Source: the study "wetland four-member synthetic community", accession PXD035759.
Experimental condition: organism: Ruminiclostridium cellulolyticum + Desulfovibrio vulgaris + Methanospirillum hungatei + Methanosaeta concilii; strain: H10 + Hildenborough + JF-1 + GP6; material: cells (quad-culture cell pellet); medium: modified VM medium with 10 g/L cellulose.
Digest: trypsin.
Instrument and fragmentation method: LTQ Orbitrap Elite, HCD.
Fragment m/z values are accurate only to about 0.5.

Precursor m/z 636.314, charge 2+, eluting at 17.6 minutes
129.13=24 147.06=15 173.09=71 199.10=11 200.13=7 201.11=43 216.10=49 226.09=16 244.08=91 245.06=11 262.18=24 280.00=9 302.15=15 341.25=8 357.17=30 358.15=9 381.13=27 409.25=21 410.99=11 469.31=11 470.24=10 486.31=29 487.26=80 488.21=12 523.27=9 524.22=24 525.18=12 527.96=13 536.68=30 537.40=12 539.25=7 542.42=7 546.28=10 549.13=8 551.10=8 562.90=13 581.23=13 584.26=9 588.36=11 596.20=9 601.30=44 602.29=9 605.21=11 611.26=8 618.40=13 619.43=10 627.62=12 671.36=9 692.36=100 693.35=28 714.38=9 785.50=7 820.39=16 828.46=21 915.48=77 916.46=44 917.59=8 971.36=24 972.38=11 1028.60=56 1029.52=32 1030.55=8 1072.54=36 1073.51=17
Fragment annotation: 129.13 (y1-18), 147.06 (y1), 216.10 (a2), 226.09 (b2-18), 244.08 (b2), 357.17 (b3), 358.15 (b3 iso1), 487.26 (y4), 488.21 (y4 iso1), 584.26 (y5-17), 601.30 (y5), 602.29 (y5 iso1), 671.36 (b6), 714.38 (y6), 785.50 (b7), 828.46 (y7), 915.48 (y8), 916.46 (y8 iso1), 1028.60 (y9), 1029.52 (y9 iso1)
Interpretation: NEISNLNPNEK
ID confidence: very strong
Elemental formula: C52H86N16O21 | Share of listed intensity explained: 45% | Cleavages seen: 7 of 10 | Source protein: DUF1699 family protein (MCON_2649, F4BZR7) | Organism: Methanothrix soehngenii | Order not shown by the fragments: N1-E2, P8-E10